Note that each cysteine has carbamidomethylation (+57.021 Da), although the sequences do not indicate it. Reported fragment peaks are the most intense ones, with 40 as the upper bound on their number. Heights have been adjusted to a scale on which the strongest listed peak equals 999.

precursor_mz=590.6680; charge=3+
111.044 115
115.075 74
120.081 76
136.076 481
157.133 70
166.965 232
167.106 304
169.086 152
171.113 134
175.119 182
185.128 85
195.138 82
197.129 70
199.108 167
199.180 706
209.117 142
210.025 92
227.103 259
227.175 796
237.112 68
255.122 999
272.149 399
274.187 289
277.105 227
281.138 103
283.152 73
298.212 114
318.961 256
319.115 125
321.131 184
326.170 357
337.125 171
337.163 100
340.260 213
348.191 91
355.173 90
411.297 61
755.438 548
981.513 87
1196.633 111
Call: LLLAYPTPDSARPLSR (prob. 0.90)
PTMs: none
Precursor mass error: -0.8 ppm
Matched intensity: 32%
Cleavages seen: 5 of 15
From protein: Uncharacterized protein (Synpcc7942_2187, Q31L52)
Organism: Synechococcus elongatus
Neutral mass: 1768.982 Da
Stretches of unproven order: P6-S15
Annotated peaks:
111.044 115 unassigned
115.075 74 unassigned
120.081 76 unassigned
136.076 481 immonium Y
157.133 70 unassigned
166.965 232 unassigned
167.106 304 unassigned
169.086 152 unassigned
171.113 134 unassigned
175.119 182 y1
185.128 85 unassigned
195.138 82 unassigned
197.129 70 unassigned
199.108 167 unassigned
199.180 706 a2
209.117 142 unassigned
210.025 92 unassigned
227.103 259 unassigned
227.175 796 b2
237.112 68 unassigned
255.122 999 unassigned
272.149 399 unassigned
274.187 289 unassigned
277.105 227 unassigned
281.138 103 unassigned
283.152 73 unassigned
298.212 114 int. LLA
318.961 256 unassigned
319.115 125 unassigned
321.131 184 unassigned
326.170 357 unassigned
337.125 171 unassigned
337.163 100 unassigned
340.260 213 b3
348.191 91 int. LAY
355.173 90 unassigned
411.297 61 b4
755.438 548 unassigned
981.513 87 y9-NH3
1196.633 111 y11

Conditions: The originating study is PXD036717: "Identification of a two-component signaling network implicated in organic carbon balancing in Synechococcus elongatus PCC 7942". Organism(s): Synechococcus elongatus PCC 7942 = FACHB-805. Conditions of this sample: strain: PCC 7942; material: cells; genotype: sucrose export strain (CscB-SPS); extract: streptavidin-enriched biotinylated proteins; comparison: NblS-APEX2 bait versus parent strain without fusion. Enzyme: trypsin. Acquired on Q Exactive. These are deconvoluted peaks, so an ion of higher charge, the precursor included, can appear at its 1+ m/z.